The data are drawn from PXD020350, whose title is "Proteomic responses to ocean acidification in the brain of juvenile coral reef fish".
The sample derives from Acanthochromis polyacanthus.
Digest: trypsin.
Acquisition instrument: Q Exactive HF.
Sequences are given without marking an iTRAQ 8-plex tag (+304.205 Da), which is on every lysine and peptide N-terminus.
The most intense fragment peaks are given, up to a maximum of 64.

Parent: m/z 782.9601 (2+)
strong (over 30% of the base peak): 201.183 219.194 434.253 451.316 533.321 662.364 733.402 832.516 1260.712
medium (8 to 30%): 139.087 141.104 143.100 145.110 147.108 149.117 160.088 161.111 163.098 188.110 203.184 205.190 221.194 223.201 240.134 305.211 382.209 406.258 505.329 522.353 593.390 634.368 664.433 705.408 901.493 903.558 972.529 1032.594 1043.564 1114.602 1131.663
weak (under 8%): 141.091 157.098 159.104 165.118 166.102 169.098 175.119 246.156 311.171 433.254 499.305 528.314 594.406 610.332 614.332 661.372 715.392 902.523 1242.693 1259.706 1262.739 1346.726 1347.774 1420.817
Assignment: EVEAPAAAAK - high
Modified residues: only the fixed ones
Calculated mass: 1563.9082 Da
Mass error: -1.6 ppm
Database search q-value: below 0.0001
Source protein: Neuromodulin (A0A3Q1GSC1)
Protein positions: 171-180
Measured neutral mass: 1563.906 Da
Identified fragments:
451.32  y1 +K
522.35  y2 +A
593.39  y3 +A
664.43  y4 +A
832.52  y6 +PA
903.56  y7 +A
1032.59  y8 +E
1131.66  y9 +V
434.25  b1 +E
533.32  b2 +V
662.36  b3 +E
733.40  b4 +A
901.49  b6 +PA
972.53  b7 +A
1043.56  b8 +A
1114.60  b9 +A
715.39  b4-H2O
406.26  a1
505.33  a2
634.37  a3
705.41  a4
141.10  int(AP-CO)
169.10  int(AP)
240.13  int(APA)
311.17  int(APAA)
382.21  int(PAAAA)
305.21  tag ion